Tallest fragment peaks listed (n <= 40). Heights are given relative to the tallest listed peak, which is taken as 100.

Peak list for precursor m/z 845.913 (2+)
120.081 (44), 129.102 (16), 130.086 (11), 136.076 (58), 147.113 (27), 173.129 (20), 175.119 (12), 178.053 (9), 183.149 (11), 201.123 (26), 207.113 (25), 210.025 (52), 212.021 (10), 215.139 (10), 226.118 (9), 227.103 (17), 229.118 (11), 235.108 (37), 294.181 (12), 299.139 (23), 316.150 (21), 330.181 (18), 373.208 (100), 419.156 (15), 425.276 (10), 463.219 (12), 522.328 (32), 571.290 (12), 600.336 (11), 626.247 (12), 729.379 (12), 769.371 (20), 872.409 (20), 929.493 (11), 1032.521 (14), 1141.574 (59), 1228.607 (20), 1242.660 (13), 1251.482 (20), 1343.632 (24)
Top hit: FSIDSPDSLENIPEK (very high, 99%)
Modified residues: none
Elemental formula: C74H115N17O28
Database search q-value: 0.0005
Protein: Uncharacterized protein (PLOB_00000968, A0ABN8N4T0)
Fragment matches: y1 = 147.11, y3 = 373.21, y5 = 600.34, y6 = 729.38, y8 = 929.49, y10 = 1141.57, y10²⁺ = 571.29, y11 = 1228.61, y12 = 1343.63, b2 = 235.11, b4 = 463.22, y1-H2O = 129.10, y1-NH3 = 130.09, b3-H2O = 330.18, a2 = 207.11, internal SI-CO = 173.13, internal SI = 201.12, internal PE = 227.10, internal ID = 229.12, internal SID = 316.15, F immonium = 120.08

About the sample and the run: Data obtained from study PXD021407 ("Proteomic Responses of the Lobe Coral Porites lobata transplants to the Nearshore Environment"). The sample originates from Porites lobata. Recorded for this sample: material: coral fragment; extract: host S9 post-mitochondrial protein fraction, tryptic digest. For digestion, trypsin was used. Data were collected with HCD fragmentation on Q Exactive.